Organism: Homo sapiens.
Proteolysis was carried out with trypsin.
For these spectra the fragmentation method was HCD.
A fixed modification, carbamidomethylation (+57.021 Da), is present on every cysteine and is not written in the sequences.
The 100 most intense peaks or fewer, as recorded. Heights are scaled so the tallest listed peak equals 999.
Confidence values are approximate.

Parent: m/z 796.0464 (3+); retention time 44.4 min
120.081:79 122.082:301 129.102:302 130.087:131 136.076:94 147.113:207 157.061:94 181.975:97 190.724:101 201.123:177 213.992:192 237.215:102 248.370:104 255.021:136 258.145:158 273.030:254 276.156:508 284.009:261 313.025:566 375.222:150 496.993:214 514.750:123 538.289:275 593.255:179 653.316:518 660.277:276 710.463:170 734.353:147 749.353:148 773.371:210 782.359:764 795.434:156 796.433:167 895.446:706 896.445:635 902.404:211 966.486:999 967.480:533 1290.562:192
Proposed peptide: KAESEDIQ[+0.9840]GSSSSLALEDYVEK
Confidence in the match: 0.85
Could also be: KAESEDIQGSSSSLALEDYVEK isolated at M+1 (0.15)
The 1 Da shift has two readings: isotope or deamidation.
Elemental formula: C100H160N24O43; From protein: Uncharacterized protein C3orf20 (C3orf20, Q8ND61); Position in protein: 848-869; Precursor neutral mass: 2385.117 Da; Residues the ladder does not order: K1-D6, G9-L14
Fragment annotation, taking the likeliest candidate:
129.102: y1-H2O
130.087: y1-NH3
136.076: immonium Y
147.113: y1
201.123: internal SL
258.145: y2-H2O
276.156: y2
375.222: y3
538.289: y4
653.316: y5
660.277: b6
734.353: y14-NH3 2+
773.371: b7
782.359: y6
895.446: y7
896.445: y7 13C
902.404: b8
966.486: y8